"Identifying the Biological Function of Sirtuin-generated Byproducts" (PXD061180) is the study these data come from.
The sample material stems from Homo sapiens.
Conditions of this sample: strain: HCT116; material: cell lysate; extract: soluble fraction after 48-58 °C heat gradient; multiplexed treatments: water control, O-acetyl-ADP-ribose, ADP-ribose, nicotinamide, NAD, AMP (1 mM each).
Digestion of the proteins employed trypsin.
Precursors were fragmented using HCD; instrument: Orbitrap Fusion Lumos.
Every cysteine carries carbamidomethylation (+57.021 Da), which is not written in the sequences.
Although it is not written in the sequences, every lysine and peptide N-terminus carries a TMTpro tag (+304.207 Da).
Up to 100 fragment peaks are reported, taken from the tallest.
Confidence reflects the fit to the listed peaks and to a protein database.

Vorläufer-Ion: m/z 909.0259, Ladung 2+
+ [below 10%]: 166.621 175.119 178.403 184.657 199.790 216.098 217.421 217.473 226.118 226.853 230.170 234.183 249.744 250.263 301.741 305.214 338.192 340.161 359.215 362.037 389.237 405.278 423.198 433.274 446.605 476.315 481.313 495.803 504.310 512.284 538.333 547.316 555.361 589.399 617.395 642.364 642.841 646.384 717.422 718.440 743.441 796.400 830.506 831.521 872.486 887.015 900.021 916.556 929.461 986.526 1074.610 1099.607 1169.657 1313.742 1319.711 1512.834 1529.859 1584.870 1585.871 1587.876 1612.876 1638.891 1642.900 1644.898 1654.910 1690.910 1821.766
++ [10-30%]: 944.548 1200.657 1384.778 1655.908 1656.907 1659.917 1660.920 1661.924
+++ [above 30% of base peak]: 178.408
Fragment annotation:
y11 1200.657
y13 1384.778
b1 433.274
b2 504.310
b3 617.395
y7 743.441
y12 1313.742
p-18(2+) 900.021
y1 175.119
y9 986.526
y10 1099.607
b7 1074.610
b4 718.440
b5 831.521
b12-17 1512.834
intact tag 305.214
a1 405.278
y5 555.361
y4-17 481.313
y5-17 538.333
a2 476.315
b10 1319.711
y8 872.486
a3 589.399
b12 1529.859
ID: QAITLNESTGPLLR, probability 99%
Mods: only the fixed ones
Precursor error: -0.4 ppm
Backbone bonds with an ion: 11 of 13
Protein's organism: Homo sapiens
Observed mass: 1816.037 Da